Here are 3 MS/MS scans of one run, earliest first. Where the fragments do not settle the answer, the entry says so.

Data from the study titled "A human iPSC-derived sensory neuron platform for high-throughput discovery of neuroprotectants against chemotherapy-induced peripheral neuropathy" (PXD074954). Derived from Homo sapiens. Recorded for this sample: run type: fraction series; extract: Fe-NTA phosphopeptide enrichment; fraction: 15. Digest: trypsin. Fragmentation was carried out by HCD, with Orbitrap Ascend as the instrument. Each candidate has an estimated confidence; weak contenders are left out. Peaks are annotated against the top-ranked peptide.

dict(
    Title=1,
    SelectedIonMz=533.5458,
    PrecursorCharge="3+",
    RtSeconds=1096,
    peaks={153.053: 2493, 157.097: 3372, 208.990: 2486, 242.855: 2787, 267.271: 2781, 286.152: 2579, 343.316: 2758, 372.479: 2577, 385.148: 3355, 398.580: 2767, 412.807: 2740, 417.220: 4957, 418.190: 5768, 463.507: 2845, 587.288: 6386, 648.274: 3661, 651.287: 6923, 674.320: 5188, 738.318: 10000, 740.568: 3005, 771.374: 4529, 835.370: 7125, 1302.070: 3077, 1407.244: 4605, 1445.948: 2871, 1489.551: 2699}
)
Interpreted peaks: nothing assigned
What it could be: no reliable match

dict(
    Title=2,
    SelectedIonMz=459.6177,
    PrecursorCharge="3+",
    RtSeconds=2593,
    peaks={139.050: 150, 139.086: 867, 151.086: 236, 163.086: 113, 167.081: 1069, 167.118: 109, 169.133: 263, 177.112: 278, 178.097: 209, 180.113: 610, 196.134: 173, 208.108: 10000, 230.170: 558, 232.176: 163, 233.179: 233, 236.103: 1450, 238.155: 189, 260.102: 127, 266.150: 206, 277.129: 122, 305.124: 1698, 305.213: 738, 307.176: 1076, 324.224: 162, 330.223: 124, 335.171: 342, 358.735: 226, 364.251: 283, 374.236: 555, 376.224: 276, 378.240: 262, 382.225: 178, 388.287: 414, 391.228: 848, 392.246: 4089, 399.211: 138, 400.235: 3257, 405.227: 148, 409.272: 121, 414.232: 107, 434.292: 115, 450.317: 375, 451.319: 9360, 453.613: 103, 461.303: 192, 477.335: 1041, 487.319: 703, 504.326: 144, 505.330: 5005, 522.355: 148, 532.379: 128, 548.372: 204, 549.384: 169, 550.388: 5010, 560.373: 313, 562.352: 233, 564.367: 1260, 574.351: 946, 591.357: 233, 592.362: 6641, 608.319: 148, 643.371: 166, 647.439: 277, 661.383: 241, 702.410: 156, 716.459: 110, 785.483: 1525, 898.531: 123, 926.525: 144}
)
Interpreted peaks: nothing assigned
What it could be: no confident match

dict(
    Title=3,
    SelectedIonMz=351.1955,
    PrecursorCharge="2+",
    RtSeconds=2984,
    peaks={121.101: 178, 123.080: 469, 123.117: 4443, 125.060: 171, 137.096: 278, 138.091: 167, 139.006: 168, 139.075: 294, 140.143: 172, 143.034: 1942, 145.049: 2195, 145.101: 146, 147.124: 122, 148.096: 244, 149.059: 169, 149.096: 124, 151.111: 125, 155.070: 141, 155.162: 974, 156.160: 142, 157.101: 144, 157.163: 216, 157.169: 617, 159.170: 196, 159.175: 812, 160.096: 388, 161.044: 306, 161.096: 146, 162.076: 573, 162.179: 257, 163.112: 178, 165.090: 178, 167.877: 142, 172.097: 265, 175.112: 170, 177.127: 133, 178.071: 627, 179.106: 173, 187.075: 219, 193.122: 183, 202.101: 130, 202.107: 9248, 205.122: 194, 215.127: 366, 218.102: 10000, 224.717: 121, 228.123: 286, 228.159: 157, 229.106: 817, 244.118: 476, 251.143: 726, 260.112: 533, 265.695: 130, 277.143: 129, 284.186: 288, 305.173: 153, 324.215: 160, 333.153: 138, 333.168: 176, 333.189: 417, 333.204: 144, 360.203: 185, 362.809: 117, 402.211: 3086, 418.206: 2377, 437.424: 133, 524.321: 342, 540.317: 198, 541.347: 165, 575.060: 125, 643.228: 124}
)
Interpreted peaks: nothing assigned
What it could be: unassigned